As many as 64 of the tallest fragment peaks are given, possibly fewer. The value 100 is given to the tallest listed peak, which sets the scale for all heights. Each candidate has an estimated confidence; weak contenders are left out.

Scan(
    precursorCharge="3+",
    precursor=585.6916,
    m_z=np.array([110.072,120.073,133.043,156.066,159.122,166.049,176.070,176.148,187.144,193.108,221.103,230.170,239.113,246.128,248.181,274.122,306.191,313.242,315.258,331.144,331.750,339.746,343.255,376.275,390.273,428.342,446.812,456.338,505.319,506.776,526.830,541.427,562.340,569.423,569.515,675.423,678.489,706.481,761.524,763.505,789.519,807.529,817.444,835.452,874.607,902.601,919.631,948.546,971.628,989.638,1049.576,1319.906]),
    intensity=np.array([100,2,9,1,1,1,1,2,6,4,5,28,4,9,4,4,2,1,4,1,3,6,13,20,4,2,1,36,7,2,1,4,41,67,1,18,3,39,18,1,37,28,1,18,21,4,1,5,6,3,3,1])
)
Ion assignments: Imm-H (110.07) | Imm-C(cam) (133.04) | int HT-H2O (221.10) | tag ion (230.17) | int HT (239.11) | int IC[+57.0215]-CO (246.13) | int IC[+57.0215] (274.12) | a1 (315.26) | int C[+57.0215]LG (331.14) | b1 (343.26) | y1 (376.28) | a2 (428.34) | b2 (456.34) | y2 (505.32) | a3 (541.43) | y3 (562.34) | b3 (569.42) | y4 (675.42) | a4 (678.49) | b4 (706.48) | b5-H2O (789.52) | b5 (807.53) | y5-H2O (817.44) | y5 (835.45) | b6-H2O (902.60) | y6 (948.55)
Assignment: [+229.1629]-LLLHTIC[+57.0215]LGEK[+229.1629] (confident)
Chemical formula: C74[13C]8H141N17[15N]2O20S; Precursor error: -0.0 ppm; Intensity explained: 84%; Source protein: Nucleoplasmin-2 (NPM2, Q86SE8); Protein positions: 44-54; Species: Homo sapiens; Residues whose order the peaks leave open: none

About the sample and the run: The sample was obtained from Homo sapiens. Sample details: material: secretome (cell culture supernatant). The protein sample was treated with trypsin for digestion. Spectra from Q Exactive.